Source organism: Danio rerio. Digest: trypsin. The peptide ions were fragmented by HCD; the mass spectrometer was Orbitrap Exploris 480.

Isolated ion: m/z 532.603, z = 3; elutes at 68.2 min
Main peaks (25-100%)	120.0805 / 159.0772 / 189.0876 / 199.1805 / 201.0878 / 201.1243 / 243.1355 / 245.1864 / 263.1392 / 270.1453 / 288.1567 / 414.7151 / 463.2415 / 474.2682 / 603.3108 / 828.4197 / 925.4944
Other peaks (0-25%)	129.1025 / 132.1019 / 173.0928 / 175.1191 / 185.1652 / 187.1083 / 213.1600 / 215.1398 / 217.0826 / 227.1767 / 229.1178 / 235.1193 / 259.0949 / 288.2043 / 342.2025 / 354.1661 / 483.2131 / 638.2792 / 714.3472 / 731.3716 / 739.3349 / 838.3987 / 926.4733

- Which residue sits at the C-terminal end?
  Arginine, symbol R.

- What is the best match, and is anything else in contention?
  EEIEVAPPQEGEIR
Confidence: 0.99

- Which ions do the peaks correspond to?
  y1 at 175.1191, b2 at 259.0949, y2 at 288.2043, int(IEV) at 342.2025, b3-H2O at 354.1661, y7²⁺ at 414.7151, y8²⁺ at 463.2415, y4 at 474.2682, b4-H2O at 483.2131, y5 at 603.3108, int(PPQEGE) at 638.2792, y6-NH3 at 714.3472, y6 at 731.3716, y7 at 828.4197

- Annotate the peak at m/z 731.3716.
  m/z 731.3716 is identified as y6, representing the last 6 residues (QEGEIR), charge 1+.

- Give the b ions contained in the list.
  b2.

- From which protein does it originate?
  Alcohol dehydrogenase 8a (adh8a, Q6P0S5), residues 25 to 38.